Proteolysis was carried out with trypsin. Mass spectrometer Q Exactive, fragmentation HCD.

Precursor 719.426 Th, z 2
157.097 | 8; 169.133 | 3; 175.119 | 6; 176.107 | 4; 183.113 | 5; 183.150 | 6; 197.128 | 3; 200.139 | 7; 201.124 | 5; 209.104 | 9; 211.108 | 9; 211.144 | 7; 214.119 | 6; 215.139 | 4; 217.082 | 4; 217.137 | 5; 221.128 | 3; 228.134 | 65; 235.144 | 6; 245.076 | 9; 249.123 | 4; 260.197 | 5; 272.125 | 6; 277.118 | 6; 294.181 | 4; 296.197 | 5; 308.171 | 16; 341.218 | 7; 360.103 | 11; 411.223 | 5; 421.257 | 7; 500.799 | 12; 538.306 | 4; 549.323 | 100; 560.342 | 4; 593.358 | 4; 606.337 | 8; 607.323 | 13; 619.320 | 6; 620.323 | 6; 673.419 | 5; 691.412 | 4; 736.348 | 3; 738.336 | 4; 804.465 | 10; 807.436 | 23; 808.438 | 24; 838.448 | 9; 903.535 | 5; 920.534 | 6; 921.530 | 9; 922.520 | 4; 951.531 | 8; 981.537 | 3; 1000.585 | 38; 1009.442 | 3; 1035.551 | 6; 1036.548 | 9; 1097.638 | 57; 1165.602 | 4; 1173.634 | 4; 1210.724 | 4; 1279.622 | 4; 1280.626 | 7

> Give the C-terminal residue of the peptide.
K, lysine.

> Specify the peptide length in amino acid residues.
13 amino acid residues.

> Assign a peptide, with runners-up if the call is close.
LNLPPVMLQTALK
Match probability: 99%

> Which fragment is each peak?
{"169.13": "int PV-CO", "183.15": "int LP-CO", "197.13": "int PV", "200.14": "a2+", "211.11": "b2-NH3+", "211.14": "int LP", "228.13": "b2+", "260.20": "y2+", "294.18": "int PPV", "341.22": "b3+", "500.80": "y9++", "538.31": "int PPVML", "549.32": "y10++", "560.34": "y5+", "673.42": "y6+", "804.47": "y7+", "903.54": "y8+", "1000.59": "y9+", "1097.64": "y10+", "1210.72": "y11+"}
Likely interfering peptide: GVDEDISIADFVR (2+, m/z 718.36): b2+ 157.10, y1+ 175.12, b3+ 272.13, y3+ 421.26, y5+ 607.32, y7+ 807.44, y9+ 1035.55, y11+ 1279.62